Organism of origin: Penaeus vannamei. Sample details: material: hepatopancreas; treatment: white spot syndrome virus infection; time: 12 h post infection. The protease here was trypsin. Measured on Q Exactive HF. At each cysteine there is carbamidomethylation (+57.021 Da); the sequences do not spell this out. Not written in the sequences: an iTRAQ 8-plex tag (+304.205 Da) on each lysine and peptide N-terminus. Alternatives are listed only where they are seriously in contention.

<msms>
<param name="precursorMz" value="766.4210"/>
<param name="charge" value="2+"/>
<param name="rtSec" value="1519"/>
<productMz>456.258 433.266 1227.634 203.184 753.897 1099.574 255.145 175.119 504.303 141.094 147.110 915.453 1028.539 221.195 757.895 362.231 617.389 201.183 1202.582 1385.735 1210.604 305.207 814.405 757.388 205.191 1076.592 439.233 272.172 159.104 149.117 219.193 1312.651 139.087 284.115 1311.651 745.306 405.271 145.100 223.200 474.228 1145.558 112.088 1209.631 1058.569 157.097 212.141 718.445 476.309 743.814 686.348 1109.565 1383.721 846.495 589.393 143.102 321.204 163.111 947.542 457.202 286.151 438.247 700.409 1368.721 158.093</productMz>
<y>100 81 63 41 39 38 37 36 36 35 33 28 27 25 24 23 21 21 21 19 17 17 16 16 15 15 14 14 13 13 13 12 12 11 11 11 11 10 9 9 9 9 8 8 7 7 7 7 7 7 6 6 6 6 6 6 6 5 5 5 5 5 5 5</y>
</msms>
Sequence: QALTGATEPSPR, probability 0.99
Modified residues: only the fixed ones; Monoisotopic mass: 1530.8309 Da; Matched intensity: 48%; Cleavages seen: 10 of 11; Residues whose order the peaks leave open: P9-S10
What each peak is: 175.119 [y1+] | 272.172 [y2+] | 456.258 [y4+] | 686.348 [y6+] | 757.388 [y7+] | 814.405 [y8+] | 915.453 [y9+] | 1028.539 [y10+] | 1099.574 [y11+] | 433.266 [b1+] | 504.303 [b2+] | 617.389 [b3+] | 718.445 [b4+] | 846.495 [b6+] | 947.542 [b7+] | 1076.592 [b8+] | 158.093 [y1-NH3+] | 255.145 [y2-NH3+] | 438.247 [y4-H2O+] | 439.233 [y4-NH3+] | 1058.569 [b8-H2O+] | 405.271 [a1+] | 476.309 [a2+] | 589.393 [a3+] | 112.088 [imm. R-NH3]